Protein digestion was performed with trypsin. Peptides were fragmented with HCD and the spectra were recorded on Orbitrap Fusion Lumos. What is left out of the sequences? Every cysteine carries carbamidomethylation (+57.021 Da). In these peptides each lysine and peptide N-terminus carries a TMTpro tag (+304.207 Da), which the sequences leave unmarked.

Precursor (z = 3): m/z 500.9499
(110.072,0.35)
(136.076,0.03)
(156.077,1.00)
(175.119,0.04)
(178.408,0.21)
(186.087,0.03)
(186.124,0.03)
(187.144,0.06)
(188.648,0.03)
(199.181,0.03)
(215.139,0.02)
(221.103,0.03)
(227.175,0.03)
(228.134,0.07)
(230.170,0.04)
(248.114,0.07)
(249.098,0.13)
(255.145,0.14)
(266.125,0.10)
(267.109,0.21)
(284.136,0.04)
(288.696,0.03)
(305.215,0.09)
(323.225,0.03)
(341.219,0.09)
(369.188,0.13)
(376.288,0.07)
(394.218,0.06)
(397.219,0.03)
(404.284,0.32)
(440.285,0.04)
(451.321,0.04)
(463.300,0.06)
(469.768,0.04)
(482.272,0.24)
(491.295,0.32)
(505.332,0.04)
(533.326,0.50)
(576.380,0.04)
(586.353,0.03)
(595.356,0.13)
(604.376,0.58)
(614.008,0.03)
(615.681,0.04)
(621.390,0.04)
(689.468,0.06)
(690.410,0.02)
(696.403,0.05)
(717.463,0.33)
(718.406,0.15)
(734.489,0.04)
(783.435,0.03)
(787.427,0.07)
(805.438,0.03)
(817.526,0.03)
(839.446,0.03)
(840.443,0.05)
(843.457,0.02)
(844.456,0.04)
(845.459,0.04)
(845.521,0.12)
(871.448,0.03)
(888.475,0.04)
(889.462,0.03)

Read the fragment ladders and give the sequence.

The precursor, m/z 500.9499 with charge state 3+, has neutral mass 1499.828 Da.

y series read C-terminus first; origin at water plus a proton (19.018):
y1 156.077: +137.059 = H
y2 255.145: +99.068 = V
y3 369.188: +114.043 = N
y4 482.272: +113.084 = L/I
y5 595.356: +113.084 = L/I
y6 696.403: +101.047 = T
y7 783.435: +87.032 = S
From the final y ion to the full peptide (MH+): 717.40 = residues left unassigned

From the N-terminus, the b series, with one proton (1.007) as its origin:
b1 404.284: +403.277 = V with the terminal +304.21
b2 533.326: +129.042 = E
b4 718.406: +185.080 = a gap (could be A + N, or G + Q, in either order)
b5 805.438: +87.032 = S

Result: VE{185.080}STLLNVH, incomplete where a mass is shown. Mass does not tell L from I, so L stands for either.

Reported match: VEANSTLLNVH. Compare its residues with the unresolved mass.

AN weighs 185.080, for the gap of 185.080.
The whole peptide comes to 1499.827 Da, against 1499.828 measured.

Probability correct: 99%
Marked peaks:
y1+ 156.077
y2+ 255.145
y3+ 369.188
y4+ 482.272
y5+ 595.356
y6+ 696.403
y7+ 783.435
b1+ 404.284
b2+ 533.326
b4+ 718.406
b5+ 805.438
b3-H2O+ 586.353
b5-H2O+ 787.427
b6-H2O+ 888.475
b6-NH3+ 889.462
a1+ 376.288
a2+ 505.332
a4+ 690.410
int. AN 186.087
int. TL-CO 187.144
int. LL-CO 199.181
int. TL 215.139
int. LL 227.175
int. LN 228.134
int. LLN 341.219
int. LLNV 440.285
imm(H) 110.072
intact tag 305.215